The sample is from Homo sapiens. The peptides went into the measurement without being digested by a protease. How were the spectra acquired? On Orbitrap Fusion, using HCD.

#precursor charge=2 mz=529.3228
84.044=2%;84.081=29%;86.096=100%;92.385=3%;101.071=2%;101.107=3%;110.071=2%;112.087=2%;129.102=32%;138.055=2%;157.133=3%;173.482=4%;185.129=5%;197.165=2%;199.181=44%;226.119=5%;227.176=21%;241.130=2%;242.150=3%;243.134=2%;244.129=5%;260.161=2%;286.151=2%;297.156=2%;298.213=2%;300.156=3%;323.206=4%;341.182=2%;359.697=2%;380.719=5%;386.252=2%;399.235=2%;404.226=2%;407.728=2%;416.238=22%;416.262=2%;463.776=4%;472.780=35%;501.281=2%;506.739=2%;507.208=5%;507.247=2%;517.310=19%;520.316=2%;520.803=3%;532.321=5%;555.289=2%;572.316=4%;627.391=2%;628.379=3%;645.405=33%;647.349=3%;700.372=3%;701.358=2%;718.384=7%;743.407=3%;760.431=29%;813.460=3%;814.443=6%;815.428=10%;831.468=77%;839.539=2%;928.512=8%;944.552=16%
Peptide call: ILADKTRQL, 0.99
Chemical formula: C46H84N14O14 | Mass error: +1.8 ppm | Share of listed intensity explained: 81% | Bond coverage: 8 of 8 | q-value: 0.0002 | Source protein: Inositol polyphosphate-4-phosphatase type I A (INPP4A, Q96PE3) | Species: Homo sapiens | Measured neutral mass: 1056.631 Da
Assigned peaks:
y2 260.161
y3 416.262
y4 517.310
y5 645.405
y5²⁺ 323.206
y6 760.431
y6²⁺ 380.719
y7 831.468
y7²⁺ 416.238
y8 944.552
y8²⁺ 472.780
b2 227.176
b3 298.213
b8²⁺ 463.776
y2-H2O 242.150
y2-NH3 243.134
y3-NH3 399.235
y5-H2O 627.391
y5-NH3 628.379
y6-NH3 743.407
y7-H2O 813.460
y7-NH3 814.443
y7-NH3²⁺ 407.728
a2 199.181
parent-H2O²⁺ 520.316
LA-CO internal 157.133
LA internal 185.129
DK internal 244.129
LAD internal 300.156
KTR internal 386.252
DKTR internal 501.281
imm(Q-NH3) 84.044
imm(K-NH3) 84.081
imm(L/I) 86.096
imm(Q) 101.071
imm(K) 101.107
imm(R-NH3) 112.087